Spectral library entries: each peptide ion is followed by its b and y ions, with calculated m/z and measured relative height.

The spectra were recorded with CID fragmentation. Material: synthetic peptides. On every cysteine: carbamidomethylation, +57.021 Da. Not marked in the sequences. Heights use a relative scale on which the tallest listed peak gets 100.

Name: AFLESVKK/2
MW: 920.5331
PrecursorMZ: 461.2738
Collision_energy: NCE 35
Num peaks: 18
147.113 5 y1
219.113 31 b2
231.158 1 y4(2+)
275.208 4 y2
295.679 1 y5(2+)
332.197 8 b3
352.221 23 y6(2+)
374.276 2 y3
388.221 1 b7(2+)
425.755 32 y7(2+)
461.239 1 b4
461.308 1 y4
548.271 1 b5
590.351 43 y5
647.340 4 b6
703.435 100 y6
775.435 1 b7
850.503 2 y7

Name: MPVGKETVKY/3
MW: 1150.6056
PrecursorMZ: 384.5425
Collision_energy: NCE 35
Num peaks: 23
182.081 5 y1
205.126 1 y3(2+)
229.101 1 b2
255.650 1 y4(2+)
257.146 1 b5(2+)
310.176 2 y2
320.171 1 y5(2+)
321.668 1 b6(2+)
328.169 1 b3
372.191 2 b7(2+)
409.245 1 y3
412.729 3 y7(2+)
462.263 15 y8(2+)
485.773 5 b9(2+)
510.790 100 y9(2+)
513.285 1 b5
639.335 1 y5
642.328 1 b6
743.376 1 b7
767.430 1 y6
824.451 1 y7
842.444 1 b8
923.520 1 y8

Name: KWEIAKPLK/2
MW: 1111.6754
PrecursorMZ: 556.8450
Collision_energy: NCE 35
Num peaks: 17
243.176 1 y4(2+)
260.197 3 y2
279.158 1 b4(2+)
315.182 7 b2
357.250 30 y3
427.250 6 b7(2+)
444.224 6 b3
483.792 7 b8(2+)
485.345 8 y4
492.797 52 y8(2+)
628.345 11 b5
669.466 23 y6
756.440 21 b6
798.508 40 y7
853.493 1 b7
966.577 29 b8
984.588 100 y8

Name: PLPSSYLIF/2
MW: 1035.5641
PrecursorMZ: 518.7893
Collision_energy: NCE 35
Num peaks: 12
166.086 41 y1
279.170 18 y2
308.197 2 b3
392.254 38 y3
482.261 7 b5
555.318 7 y4
642.350 1 y5
645.324 54 b6
729.382 3 y6
758.408 34 b7
871.492 100 b8
939.519 4 y8

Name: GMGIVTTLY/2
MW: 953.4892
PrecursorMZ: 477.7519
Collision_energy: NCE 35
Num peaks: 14
182.081 44 y1
189.069 1 b2
246.091 1 b3
295.165 4 y2
359.175 1 b4
396.213 3 y3
458.243 1 b5
497.261 1 y4
559.291 1 b6
596.329 1 y5
660.339 5 b7
709.413 1 y6
766.435 1 y7
773.423 100 b8

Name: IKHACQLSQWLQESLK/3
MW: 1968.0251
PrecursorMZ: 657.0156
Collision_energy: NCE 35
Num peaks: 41
190.126 1 b3(2+)
242.186 5 b2
260.197 5 y2
347.229 13 y3
359.211 5 y6(2+)
379.245 7 b3
426.231 25 b7(2+)
450.282 9 b4
452.250 15 y7(2+)
469.747 29 b8(2+)
476.271 17 y4
516.280 16 y8(2+)
533.777 55 b9(2+)
559.796 9 y9(2+)
604.330 86 y5
610.313 31 b5
616.338 13 y10(2+)
626.816 100 b10(2+)
680.367 9 y11(2+)
683.358 49 b11(2+)
717.414 60 y6
738.372 14 b6
747.388 19 b12(2+)
760.382 13 y12(2+)
795.901 10 y13(2+)
811.909 16 b13(2+)
851.456 15 b7
855.425 28 b14(2+)
864.430 36 y14(2+)
903.493 66 y7
911.967 34 b15(2+)
928.478 7 y15(2+)
938.488 13 b8
1031.552 21 y8
1066.546 13 b9
1118.584 10 y9
1231.668 2 y10
1252.625 1 b10
1359.727 1 y11
1365.710 1 b11
1519.757 1 y12

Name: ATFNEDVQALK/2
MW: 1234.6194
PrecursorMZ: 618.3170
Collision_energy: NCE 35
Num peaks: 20
173.092 1 b2
260.197 14 y2
320.160 2 b3
331.234 26 y3
337.198 1 y6(2+)
434.203 9 b4
459.293 31 y4
532.275 100 y9(2+)
558.361 19 y5
563.246 15 b5
673.388 36 y6
678.273 7 b6
777.341 9 b7
802.430 28 y7
905.400 12 b8
916.473 31 y8
976.437 13 b9
1063.542 19 y9
1089.521 25 b10
1164.589 1 y10

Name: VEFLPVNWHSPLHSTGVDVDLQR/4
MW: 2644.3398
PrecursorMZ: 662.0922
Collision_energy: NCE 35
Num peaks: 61
208.634 1 y3(2+)
229.118 17 b2
303.178 1 y2
315.682 1 y5(2+)
373.196 1 y6(2+)
376.187 10 b3
416.262 2 y3
422.730 1 y7(2+)
447.237 1 y12(3+)
451.241 1 y8(2+)
479.588 1 y13(3+)
489.271 7 b4
508.599 1 y14(3+)
519.605 1 b13(3+)
531.289 3 y4
545.280 1 y10(2+)
548.616 1 b14(3+)
554.285 1 y15(3+)
561.790 1 b9(2+)
586.324 1 b5
605.306 4 b10(2+)
613.810 1 y11(2+)
616.311 1 y16(3+)
630.357 2 y5
634.328 3 b17(3+)
653.833 8 b11(2+)
654.326 2 y17(3+)
670.352 1 y12(2+)
672.671 1 b18(3+)
685.392 1 b6
687.348 1 y18(3+)
705.693 1 b19(3+)
710.375 1 b12(2+)
718.878 1 y13(2+)
744.036 1 b20(3+)
745.384 3 y6
757.394 31 y20(3+)
762.394 3 y14(2+)
778.904 1 b13(2+)
781.730 1 b21(3+)
799.435 1 b7
806.417 100 y21(3+)
822.420 1 b14(2+)
824.417 1 b22(3+)
830.924 1 y15(2+)
844.452 2 y7
872.944 1 b15(2+)
901.455 3 b16(2+)
901.474 3 y8
923.963 1 y16(2+)
950.989 2 b17(2+)
980.985 1 y17(2+)
985.514 1 b8
1002.521 2 y9
1008.502 2 b18(2+)
1030.519 1 y18(2+)
1058.036 1 b19(2+)
1079.045 5 y19(2+)
1089.553 1 y10
1115.550 1 b20(2+)
1135.587 1 y20(2+)

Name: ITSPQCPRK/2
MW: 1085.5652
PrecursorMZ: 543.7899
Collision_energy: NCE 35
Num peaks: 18
215.139 4 b2
302.171 1 b3
303.214 1 y2
344.682 1 y5(2+)
393.208 54 y6(2+)
400.267 8 y3
436.724 100 y7(2+)
470.737 2 b8(2+)
487.248 30 y8(2+)
527.282 2 b5
560.297 12 y4
687.313 2 b6
688.356 3 y5
784.366 1 b7
785.409 33 y6
872.441 26 y7
940.467 3 b8
973.488 3 y8

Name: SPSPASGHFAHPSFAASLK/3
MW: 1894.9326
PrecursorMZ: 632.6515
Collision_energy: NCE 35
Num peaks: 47
185.092 2 b2
245.155 1 y5(2+)
260.197 1 y2
272.124 4 b3
318.689 1 y6(2+)
347.229 1 y3
361.167 1 b8(2+)
362.205 1 y7(2+)
369.177 1 b4
410.732 9 y8(2+)
418.266 1 y4
434.701 1 b9(2+)
440.214 1 b5
470.220 2 b10(2+)
479.261 3 y9(2+)
489.303 1 y5
514.780 1 y10(2+)
527.246 1 b6
538.749 5 b11(2+)
584.267 1 b7
587.275 1 b12(2+)
588.314 2 y11(2+)
636.372 1 y6
656.844 1 y12(2+)
685.354 9 y13(2+)
721.326 1 b8
723.404 2 y7
728.870 19 y14(2+)
739.844 2 b15(2+)
764.389 11 y15(2+)
775.363 1 b16(2+)
812.915 100 y16(2+)
818.879 1 b17(2+)
820.456 16 y8
856.431 43 y17(2+)
868.395 1 b9
875.421 3 b18(2+)
904.958 1 y18(2+)
939.432 2 b10
957.515 2 y9
1028.552 1 y10
1076.491 2 b11
1173.544 1 b12
1175.621 1 y11
1260.576 1 b13
1312.680 1 y12
1478.681 1 b15

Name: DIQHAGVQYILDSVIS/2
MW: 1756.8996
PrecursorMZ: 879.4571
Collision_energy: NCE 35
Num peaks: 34
318.202 1 y3
357.177 1 b3
405.234 2 y4
494.236 1 b4
506.746 2 b9(2+)
520.261 2 y5
563.288 4 b10(2+)
565.273 2 b5
619.830 7 b11(2+)
622.294 1 b6
633.345 11 y6
677.344 12 b12(2+)
701.372 1 y13(2+)
720.859 26 b13(2+)
721.363 26 b7
746.429 3 y7
765.402 2 y14(2+)
770.394 77 b14(2+)
826.936 100 b15(2+)
849.421 8 b8
909.493 2 y8
1012.485 8 b9
1037.551 3 y9
1125.569 19 b10
1136.620 1 y10
1193.641 1 y11
1238.653 12 b11
1264.678 1 y12
1353.680 5 b12
1401.737 1 y13
1440.712 2 b13
1529.796 1 y14
1539.780 6 b14
1652.864 1 b15

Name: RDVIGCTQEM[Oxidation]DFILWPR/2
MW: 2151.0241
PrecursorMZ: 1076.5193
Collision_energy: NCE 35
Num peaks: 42
371.204 1 b3
458.251 2 y3
484.288 2 b4
530.248 1 b9(2+)
541.309 2 b5
547.279 1 y8(2+)
571.335 2 y4
603.766 1 b10(2+)
611.800 1 y9(2+)
661.279 1 b11(2+)
684.419 2 y5
701.340 1 b6
726.353 1 y11(2+)
734.813 2 b12(2+)
791.355 1 b13(2+)
802.388 1 b7
806.368 1 y12(2+)
831.488 100 y6
834.879 1 y13(2+)
891.421 1 y14(2+)
930.446 3 b8
940.937 3 b15(2+)
940.955 3 y15(2+)
946.515 3 y7
989.464 2 b16(2+)
1059.489 19 b9
1093.550 5 y8
1206.524 2 b10
1222.593 1 y9
1321.551 44 b11
1350.651 1 y10
1451.699 1 y11
1468.620 1 b12
1581.704 2 b13
1611.729 1 y12
1668.751 1 y13
1694.788 6 b14
1781.835 1 y14
1880.867 11 b15
1880.903 11 y15
1977.920 1 b16
1995.930 2 y16

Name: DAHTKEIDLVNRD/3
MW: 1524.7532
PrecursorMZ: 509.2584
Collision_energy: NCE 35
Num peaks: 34
145.577 1 y2(2+)
187.071 4 b2
213.093 4 b4(2+)
252.132 3 y4(2+)
277.140 2 b5(2+)
290.146 4 y2
308.674 9 y5(2+)
324.130 14 b3
341.661 8 b6(2+)
366.188 5 y6(2+)
398.203 39 b7(2+)
404.189 80 y3
422.730 6 y7(2+)
425.178 12 b4
455.717 52 b8(2+)
487.251 29 y8(2+)
503.257 100 y4
512.259 2 b9(2+)
551.299 9 y9(2+)
553.273 13 b5
561.793 20 b10(2+)
601.822 37 y10(2+)
616.341 78 y5
670.352 33 y11(2+)
682.315 11 b6
696.865 7 b12(2+)
731.368 56 y6
795.400 14 b7
844.452 7 y7
910.427 12 b8
973.495 5 y8
1023.511 3 b9
1101.590 1 y9
1202.638 1 y10